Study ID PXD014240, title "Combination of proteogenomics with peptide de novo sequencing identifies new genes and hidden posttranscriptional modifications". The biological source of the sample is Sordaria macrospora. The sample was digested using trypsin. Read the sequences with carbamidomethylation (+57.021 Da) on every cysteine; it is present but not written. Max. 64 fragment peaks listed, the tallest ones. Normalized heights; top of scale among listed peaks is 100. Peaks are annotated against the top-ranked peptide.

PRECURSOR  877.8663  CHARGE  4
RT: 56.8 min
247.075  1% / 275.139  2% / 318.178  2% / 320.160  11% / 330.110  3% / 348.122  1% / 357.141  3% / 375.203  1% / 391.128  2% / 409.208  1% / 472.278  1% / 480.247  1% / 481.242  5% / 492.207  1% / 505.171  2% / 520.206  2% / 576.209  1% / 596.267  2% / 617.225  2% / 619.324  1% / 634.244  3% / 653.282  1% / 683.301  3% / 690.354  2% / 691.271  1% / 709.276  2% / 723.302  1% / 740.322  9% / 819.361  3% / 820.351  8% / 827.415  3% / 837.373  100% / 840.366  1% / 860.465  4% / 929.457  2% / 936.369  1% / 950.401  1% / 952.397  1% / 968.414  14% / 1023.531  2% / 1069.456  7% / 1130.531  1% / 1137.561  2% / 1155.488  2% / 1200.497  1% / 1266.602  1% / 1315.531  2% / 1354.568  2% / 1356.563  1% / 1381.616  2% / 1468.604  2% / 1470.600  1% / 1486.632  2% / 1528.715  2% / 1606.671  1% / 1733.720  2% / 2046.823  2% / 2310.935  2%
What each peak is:
- int(MD), 247.075
- y3, 318.178
- b3, 320.160
- int(DMT-H2O), 330.110
- int(DMT), 348.122
- int(PGSD), 357.141
- int(SGMD), 391.128
- y4, 481.242
- int(PGSDY), 520.206
- y5, 596.267
- int(PGSDYN), 634.244
- y6, 683.301
- y7-NH3, 723.302
- y7, 740.322
- y8-H2O, 819.361
- y8-NH3, 820.351
- y8, 837.373
- y9-H2O, 950.401
- y9, 968.414
- y10, 1069.456
- y11, 1200.497
- y12, 1315.531
- b16, 1733.720
Matches: {"GYVMSDWNAQHTTNGAANSGMDMTMPGSDYNGK": 0.90}
Theoretical neutral mass: 3507.4224 Da
Cleavages seen: 12 of 32
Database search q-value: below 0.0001
Source protein: Beta-glucosidase cel3A (SMACR_05638, A0A8S8ZIP8)
Taxon: Sordaria macrospora
Precursor neutral mass: 3507.436 Da
Residues the ladder does not order: G1-V3, M4-A16, A17-M21, N31-K33
Likely interfering peptide: NLFDENYGLASTQQR, 2+, precursor 878.42. Ions: b3 375.203, y6 690.354, y10 1137.561, y11 1266.602